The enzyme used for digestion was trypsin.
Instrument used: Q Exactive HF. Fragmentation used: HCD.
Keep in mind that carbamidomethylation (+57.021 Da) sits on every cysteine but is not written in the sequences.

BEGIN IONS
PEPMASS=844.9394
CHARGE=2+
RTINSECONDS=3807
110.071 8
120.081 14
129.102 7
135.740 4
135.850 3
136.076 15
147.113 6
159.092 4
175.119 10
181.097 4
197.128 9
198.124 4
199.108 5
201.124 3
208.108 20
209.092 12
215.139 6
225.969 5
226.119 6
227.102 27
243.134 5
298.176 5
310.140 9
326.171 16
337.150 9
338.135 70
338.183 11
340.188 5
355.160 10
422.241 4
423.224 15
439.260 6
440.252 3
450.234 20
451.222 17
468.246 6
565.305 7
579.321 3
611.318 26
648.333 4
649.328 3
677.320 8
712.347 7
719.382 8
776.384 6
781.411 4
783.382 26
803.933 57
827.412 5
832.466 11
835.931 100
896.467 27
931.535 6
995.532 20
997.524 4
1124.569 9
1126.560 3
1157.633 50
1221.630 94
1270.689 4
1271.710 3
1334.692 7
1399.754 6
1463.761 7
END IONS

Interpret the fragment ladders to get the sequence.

Precursor neutral mass is 1687.864 Da (m/z 844.9394, charge state 2+).

y ions: C-terminus first, starting mass water plus a proton (19.018):
y1 175.119: +156.101 = R
y2 338.183: +163.064 = Y
y? 712.347: +374.164 = a gap that this step does not resolve
y? 783.382: +71.035 = A
y? 896.467: +113.085 = L/I
y? 995.532: +99.065 = V
y? 1221.630: +226.098 = possibly E + P (order not shown)
y? 1463.761: +242.131 = possibly E + L/I, or K + N (order not shown)
Step from the last y ion to MH+: 225.11 = possibly P + Q (order not shown)

b series from the N-terminal end, starting value H+ (1.007):
b2 226.119: +225.112 = possibly P + Q (order not shown)
b3 355.160: +129.041 = E
b4 468.246: +113.086 = L/I
b5 565.305: +97.059 = P
b? 1124.569: +559.264 = a gap that this step does not resolve

Joining the ladders at b 565.305 and y 995.532: 129.04 = E
Joining the ladders at b 1124.569 and y 712.347: 147.04 = M(+15.99)
Joining the ladders at b 1124.569 and y 338.183: 227.13 = possibly A + R, or L/I + N, or Q + V (order not shown)

Combined: [225.112]ELPEVLAM[Oxidation][227.13]YR. These steps give only the mass of each gap. L stands for leucine or isoleucine, which have the same mass.

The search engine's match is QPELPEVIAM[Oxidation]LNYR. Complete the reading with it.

QP weighs 225.111, for the gap of 225.112.
LN weighs 227.127, for the gap of 227.13.
Calculated mass 1687.860 Da; observed 1687.864 Da.

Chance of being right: 99%
Annotated peaks: y1 = 175.119; y2 = 338.183; y5 = 712.347; y6 = 783.382; y7 = 896.467; y8 = 995.532; y10 = 1221.630; y10++ = 611.318; y12 = 1463.761; b2 = 226.119; b3 = 355.160; b4 = 468.246; b5 = 565.305; b10 = 1124.569; y6-CH4SO = 719.382; y7-CH4SO = 832.466; y8-CH4SO = 931.535; y10-CH4SO = 1157.633; y10-CH4SO++ = 579.321; y12-CH4SO = 1399.754; b2-H2O = 208.108; b2-NH3 = 209.092; b3-H2O = 337.150; b3-NH3 = 338.135; b4-H2O = 450.234; b4-NH3 = 451.222; b6-NH3 = 677.320; b7-NH3 = 776.384; a2 = 198.124; a4 = 440.252; precursor-H2O++ = 835.931; int(PE-CO) = 199.108; int(EL-CO) = 215.139; int(PE) = 227.102; int(EL) = 243.134; int(PEV) = 326.171; int(PEL) = 340.188; Imm-Y = 136.076